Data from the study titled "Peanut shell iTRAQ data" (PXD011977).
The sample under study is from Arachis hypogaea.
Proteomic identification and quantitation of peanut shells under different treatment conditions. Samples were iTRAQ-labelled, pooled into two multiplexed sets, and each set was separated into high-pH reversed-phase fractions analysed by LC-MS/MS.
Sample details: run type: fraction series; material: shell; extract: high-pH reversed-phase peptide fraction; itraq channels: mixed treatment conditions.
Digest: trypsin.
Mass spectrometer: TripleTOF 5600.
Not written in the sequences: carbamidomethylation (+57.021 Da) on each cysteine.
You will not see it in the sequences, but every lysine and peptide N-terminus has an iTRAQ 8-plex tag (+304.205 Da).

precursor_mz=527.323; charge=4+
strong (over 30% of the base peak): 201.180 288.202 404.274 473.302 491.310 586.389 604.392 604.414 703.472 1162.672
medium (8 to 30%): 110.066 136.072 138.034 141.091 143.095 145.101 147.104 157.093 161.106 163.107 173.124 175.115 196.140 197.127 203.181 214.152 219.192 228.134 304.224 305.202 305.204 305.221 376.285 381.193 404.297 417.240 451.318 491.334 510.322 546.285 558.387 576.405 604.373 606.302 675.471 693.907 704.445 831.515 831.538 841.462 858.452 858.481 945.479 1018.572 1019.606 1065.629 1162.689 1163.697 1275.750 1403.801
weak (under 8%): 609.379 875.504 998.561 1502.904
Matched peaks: 175.115 [y1 +R] | 288.202 [y2 +L] | 417.240 [y3 +E] | 546.285 [y4 +E] | 1065.629 [y6 +SK] | 1162.672 [y7 +P] | 1275.750 [y8 +I] | 1403.801 [y9 +Q] | 1502.904 [y10 +V] | 404.274 [b1 +V] | 491.310 [b2 +S] | 604.392 [b3 +L] | 703.472 [b4 +V] | 831.515 [b5 +Q] | 693.907 [y9-NH3²⁺] | 473.302 [b2-H2O] | 586.389 [b3-H2O] | 376.285 [a1] | 576.405 [a3] | 675.471 [a4] | 228.134 [int. VQ]
Match: VSLVQIPSKEELR [99%]
Calculated mass: 2105.2670 Da | Observed mass: 2105.263 Da